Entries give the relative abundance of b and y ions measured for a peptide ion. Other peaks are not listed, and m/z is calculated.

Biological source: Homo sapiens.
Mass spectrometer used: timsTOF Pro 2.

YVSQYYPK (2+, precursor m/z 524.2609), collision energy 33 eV
244.166 <999> <y2>
263.139 <902> <b2>
407.229 <387> <y3>
478.230 <532> <b4>
570.292 <403> <y4>
698.351 <475> <y5>
785.383 <709> <y6>
884.451 <451> <y7>

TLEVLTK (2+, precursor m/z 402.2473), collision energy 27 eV
248.160 <531> <y2>
361.245 <600> <y3>
443.250 <370> <b4>
460.313 <427> <y4>
556.334 <566> <b5>
589.356 <999> <y5>
702.440 <416> <y6>

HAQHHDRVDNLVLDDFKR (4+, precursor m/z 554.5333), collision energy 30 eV
303.214 <228> <y2>
337.162 <224> <b3>
397.214 <456> <y6^2+>
446.748 <340> <y7^2+>
450.282 <451> <y3>
548.755 <352> <b9^2+>
560.311 <288> <y9^2+>
565.309 <408> <y4>
605.777 <516> <b10^2+>
617.825 <388> <y10^2+>
662.319 <591> <b11^2+>
680.336 <543> <y5>
711.853 <483> <b12^2+>
726.307 <248> <b6>
768.395 <328> <b13^2+>
793.420 <999> <y6>
825.908 <40> <b14^2+>
883.422 <340> <b15^2+>
892.489 <136> <y7>
956.956 <276> <b16^2+>

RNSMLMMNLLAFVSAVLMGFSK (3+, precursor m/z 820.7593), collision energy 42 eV
367.178 <870> <b6^2+>
381.213 <999> <y3>
432.698 <550> <b7^2+>
438.235 <61> <y4>
546.262 <517> <b9^2+>
569.275 <734> <y5>
602.308 <734> <b5>
682.359 <340> <y6>
733.348 <462> <b6>
781.428 <496> <y7>
852.465 <476> <y8>
864.389 <347> <b7>
939.497 <958> <y9>
978.432 <333> <b8>
1038.565 <455> <y10>
1091.516 <367> <b9>
1256.671 <272> <y12>
1275.637 <503> <b11>

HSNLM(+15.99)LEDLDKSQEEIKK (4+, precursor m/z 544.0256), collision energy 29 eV
300.134 <504> <b5^2+>
339.141 <400> <b3>
452.225 <949> <b4>
495.285 <509> <y8^2+>
517.334 <295> <y4>
535.253 <220> <b9^2+>
552.798 <999> <y9^2+>
599.261 <739> <b5>
609.340 <519> <y10^2+>
646.377 <340> <y5>
666.854 <524> <y11^2+>
712.345 <335> <b6>
731.375 <619> <y12^2+>
774.436 <330> <y6>
787.917 <345> <y13^2+>
841.387 <90> <b7>
861.468 <345> <y7>
956.414 <360> <b8>
989.563 <285> <y8>
1104.589 <549> <y9>
1217.674 <145> <y10>